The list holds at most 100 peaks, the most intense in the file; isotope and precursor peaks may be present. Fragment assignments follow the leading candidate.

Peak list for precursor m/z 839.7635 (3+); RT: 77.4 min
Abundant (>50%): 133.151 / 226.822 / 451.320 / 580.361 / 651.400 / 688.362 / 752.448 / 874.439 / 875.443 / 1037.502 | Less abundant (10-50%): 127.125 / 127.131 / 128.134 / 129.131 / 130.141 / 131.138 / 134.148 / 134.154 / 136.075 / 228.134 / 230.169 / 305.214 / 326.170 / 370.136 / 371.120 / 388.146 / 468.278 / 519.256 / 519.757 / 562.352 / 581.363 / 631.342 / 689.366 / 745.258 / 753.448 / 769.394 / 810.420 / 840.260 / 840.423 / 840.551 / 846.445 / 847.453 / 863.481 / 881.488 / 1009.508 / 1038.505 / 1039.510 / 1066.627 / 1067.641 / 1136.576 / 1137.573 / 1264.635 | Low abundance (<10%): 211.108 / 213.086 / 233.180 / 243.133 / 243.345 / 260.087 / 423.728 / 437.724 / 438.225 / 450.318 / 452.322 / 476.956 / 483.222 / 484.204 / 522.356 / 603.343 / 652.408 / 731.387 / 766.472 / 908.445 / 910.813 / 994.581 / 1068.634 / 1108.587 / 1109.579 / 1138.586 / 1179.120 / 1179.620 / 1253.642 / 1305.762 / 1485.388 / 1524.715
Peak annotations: 451.320 = y1, 580.361 = y2, 651.400 = y3, 752.448 = y4, 881.488 = y5, 994.581 = y6, 1253.642 = y9, 468.278 = b1, 631.342 = b2, 688.362 = b3, 874.439 = b4, 1037.502 = b5, 1136.576 = b6, 1264.635 = b7, 562.352 = y2-H2O, 863.481 = y5-H2O, 603.343 = a2, 846.445 = a4, 1009.508 = a5, 228.134 = internal VQ, 243.133 = internal LE, 260.087 = internal SGD, 388.146 = internal QSGD, 136.075 = immonium Y, 305.214 = intact tag, 127.125 = reporter ion, 127.131 = reporter ion, 128.134 = reporter ion, 129.131 = reporter ion, 130.141 = reporter ion, 131.138 = reporter ion, 133.151 = reporter ion, 134.148 = reporter ion, 134.154 = reporter ion, 452.322 = y1 isotope, 581.363 = y2 isotope, 652.408 = y3 isotope, 689.366 = b3 isotope, 753.448 = y4 isotope, 847.453 = a4 isotope, 875.443 = b4 isotope, 1038.505 = b5 isotope, 1039.510 = b5 2nd isotope, 1137.573 = b6 isotope, 1138.586 = b6 2nd isotope
Best hit: [TMTpro]-YYGWYVQSGDLETAEK[TMTpro]
Est. probability: 0.99
PTMs: a TMTpro tag on the N-terminus and a TMTpro tag on K16; Monoisotopic mass: 2516.2721 Da; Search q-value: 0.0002

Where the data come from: The protease here was trypsin. Tandem mass spectra were obtained on Orbitrap Fusion Lumos.